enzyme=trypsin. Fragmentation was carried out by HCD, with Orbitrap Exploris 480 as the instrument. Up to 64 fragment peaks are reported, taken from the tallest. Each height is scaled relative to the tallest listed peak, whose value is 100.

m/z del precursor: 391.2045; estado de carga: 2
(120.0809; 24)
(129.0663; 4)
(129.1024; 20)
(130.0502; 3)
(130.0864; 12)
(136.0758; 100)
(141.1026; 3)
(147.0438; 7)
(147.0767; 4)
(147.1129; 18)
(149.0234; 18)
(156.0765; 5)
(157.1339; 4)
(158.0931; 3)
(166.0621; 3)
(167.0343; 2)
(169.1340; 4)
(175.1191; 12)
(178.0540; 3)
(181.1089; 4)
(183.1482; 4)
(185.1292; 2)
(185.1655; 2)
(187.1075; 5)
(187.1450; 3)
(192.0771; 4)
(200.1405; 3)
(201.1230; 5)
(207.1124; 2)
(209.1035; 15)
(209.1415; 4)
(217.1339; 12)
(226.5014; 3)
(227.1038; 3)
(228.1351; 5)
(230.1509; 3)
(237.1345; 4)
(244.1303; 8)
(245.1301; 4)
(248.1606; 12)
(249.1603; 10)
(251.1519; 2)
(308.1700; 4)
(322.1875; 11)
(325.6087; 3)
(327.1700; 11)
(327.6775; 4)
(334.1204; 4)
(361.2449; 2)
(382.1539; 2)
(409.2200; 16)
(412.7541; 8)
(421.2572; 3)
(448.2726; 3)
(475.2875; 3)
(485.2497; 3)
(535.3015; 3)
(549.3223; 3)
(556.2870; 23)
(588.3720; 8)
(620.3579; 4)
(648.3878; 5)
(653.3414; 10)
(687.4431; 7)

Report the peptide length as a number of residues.
The peptide has 7 residues.

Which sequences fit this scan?
GAPFSFR 99%

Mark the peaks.
120.0809 -> immonium F; 556.2870 -> y4; 409.2200 -> y3; 175.1191 -> y1; 322.1875 -> y2; 653.3414 -> y5; 129.0663 -> b2; 158.0931 -> y1-NH3

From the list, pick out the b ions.
b2.

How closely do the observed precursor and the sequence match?
Referenced to the computed m/z of 391.2032, the error is +3.3 ppm.